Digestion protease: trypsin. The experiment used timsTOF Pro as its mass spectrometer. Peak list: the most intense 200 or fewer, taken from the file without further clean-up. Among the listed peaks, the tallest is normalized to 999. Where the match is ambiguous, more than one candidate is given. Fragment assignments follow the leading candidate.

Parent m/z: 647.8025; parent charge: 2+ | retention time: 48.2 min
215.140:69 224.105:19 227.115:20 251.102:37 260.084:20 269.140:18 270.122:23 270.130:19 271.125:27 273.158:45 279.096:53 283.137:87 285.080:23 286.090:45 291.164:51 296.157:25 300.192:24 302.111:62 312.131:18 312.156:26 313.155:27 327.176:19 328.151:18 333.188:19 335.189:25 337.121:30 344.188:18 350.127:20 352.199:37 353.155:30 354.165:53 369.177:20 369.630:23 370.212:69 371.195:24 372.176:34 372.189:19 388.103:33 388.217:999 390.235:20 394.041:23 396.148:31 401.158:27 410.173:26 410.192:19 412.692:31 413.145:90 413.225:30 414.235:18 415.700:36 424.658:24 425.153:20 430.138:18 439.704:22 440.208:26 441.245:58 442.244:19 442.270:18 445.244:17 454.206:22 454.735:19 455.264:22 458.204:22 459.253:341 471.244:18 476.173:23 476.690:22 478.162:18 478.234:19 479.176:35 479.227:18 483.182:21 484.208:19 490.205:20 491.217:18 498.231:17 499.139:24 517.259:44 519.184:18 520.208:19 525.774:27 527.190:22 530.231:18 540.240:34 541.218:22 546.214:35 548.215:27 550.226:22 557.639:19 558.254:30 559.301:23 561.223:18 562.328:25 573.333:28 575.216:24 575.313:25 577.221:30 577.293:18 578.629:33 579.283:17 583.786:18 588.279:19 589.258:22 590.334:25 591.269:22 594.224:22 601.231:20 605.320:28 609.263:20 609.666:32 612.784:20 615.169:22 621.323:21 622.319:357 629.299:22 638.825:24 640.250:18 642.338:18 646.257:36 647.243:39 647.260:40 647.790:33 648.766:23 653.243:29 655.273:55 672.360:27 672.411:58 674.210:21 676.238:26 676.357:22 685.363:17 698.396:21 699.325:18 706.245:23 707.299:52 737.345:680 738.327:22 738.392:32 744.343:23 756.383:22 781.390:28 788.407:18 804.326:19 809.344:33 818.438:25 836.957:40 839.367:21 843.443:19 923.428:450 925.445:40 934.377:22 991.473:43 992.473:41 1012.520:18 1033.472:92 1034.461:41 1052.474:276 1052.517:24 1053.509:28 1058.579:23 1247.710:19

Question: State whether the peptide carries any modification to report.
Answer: Negative.

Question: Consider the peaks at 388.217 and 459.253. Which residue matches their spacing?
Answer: Here the gap is 71.036, a match for alanine (A) with its residue mass of 71.037.

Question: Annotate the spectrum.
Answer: a2 = 215.140, int(DY-28) = 251.102, y3-18 = 273.158, int(DY) = 279.096, y3 = 291.164, int(WD) = 302.111, b3-18 = 354.165, y7^2 = 369.177, y4-18 = 370.212, y4-17 = 371.195, b3 = 372.176, y4 = 388.217, y5-18 = 441.245, y5 = 459.253, b4-18 = 540.240, b4 = 558.254, y6 = 622.319, b5-18 = 655.273, y7 = 737.345, y8 = 923.428, y9-18 = 1034.461, y9 = 1052.474

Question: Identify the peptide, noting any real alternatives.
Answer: EIEWDYAPSGK
Reliability: almost certain, 99%

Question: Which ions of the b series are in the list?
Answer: b3 and b4.

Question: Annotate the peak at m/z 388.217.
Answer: Identity of m/z 388.217: y4 - the last 4 residues (PSGK), charge 1+.

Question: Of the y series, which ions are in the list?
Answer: y3, y4, y5, y6, y7, y8 and y9.